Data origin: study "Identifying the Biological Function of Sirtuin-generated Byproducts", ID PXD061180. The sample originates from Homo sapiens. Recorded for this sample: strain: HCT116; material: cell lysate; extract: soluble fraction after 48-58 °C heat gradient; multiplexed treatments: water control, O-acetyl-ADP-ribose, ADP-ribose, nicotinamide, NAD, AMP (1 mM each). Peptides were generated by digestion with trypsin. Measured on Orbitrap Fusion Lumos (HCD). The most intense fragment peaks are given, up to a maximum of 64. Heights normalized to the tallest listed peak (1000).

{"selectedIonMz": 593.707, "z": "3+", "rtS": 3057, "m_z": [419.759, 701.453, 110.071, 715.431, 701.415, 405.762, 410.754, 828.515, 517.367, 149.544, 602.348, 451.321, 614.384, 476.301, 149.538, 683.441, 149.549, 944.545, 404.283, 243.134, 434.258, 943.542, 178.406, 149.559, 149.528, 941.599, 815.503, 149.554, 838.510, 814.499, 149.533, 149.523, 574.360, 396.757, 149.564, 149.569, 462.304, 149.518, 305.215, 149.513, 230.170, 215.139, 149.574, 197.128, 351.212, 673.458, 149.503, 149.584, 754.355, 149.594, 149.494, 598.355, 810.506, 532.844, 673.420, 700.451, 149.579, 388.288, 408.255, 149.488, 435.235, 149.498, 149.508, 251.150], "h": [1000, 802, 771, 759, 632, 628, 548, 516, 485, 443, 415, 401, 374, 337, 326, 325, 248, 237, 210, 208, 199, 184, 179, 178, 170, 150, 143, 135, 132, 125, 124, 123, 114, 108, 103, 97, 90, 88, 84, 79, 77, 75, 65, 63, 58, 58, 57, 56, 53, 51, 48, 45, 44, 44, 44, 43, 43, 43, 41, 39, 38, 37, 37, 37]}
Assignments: 451.32 (y1 +K[TMTpro]) | 614.38 (y2 +Y) | 715.43 (y3 +T) | 828.52 (y4 +I) | 941.60 (y5 +L) | 404.28 (b1 +[TMTpro]-V) | 517.37 (b2 +L) | 701.45 (b4 +PS) | 838.51 (b5 +H) | 419.76 (b5++) | 476.30 (b6++ +L) | 532.84 (b7++ +I) | 810.51 (y4-H2O) | 683.44 (b4-H2O) | 410.75 (b5-H2O++) | 574.36 (b8-H2O++) | 673.46 (a4) | 197.13 (internal IT-H2O) | 215.14 (internal IT) | 251.15 (internal HL) | 435.24 (internal LPSH) | 110.07 (Imm-H) | 305.22 (intact tag)
Match: [TMTpro]-VLPSHLITYK[TMTpro], confident
Molecular formula: C72[13C]14H141N15[15N]4O20
Cleavages seen: 8 of 9
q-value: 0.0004
Protein match: Ankyrin repeat domain-containing protein SOWAHC (SOWAHC, Q53LP3)
Protein positions: 418-427
Species: Homo sapiens
Observed mass: 1778.099 Da
Order not fixed by the main ion series: P3-S4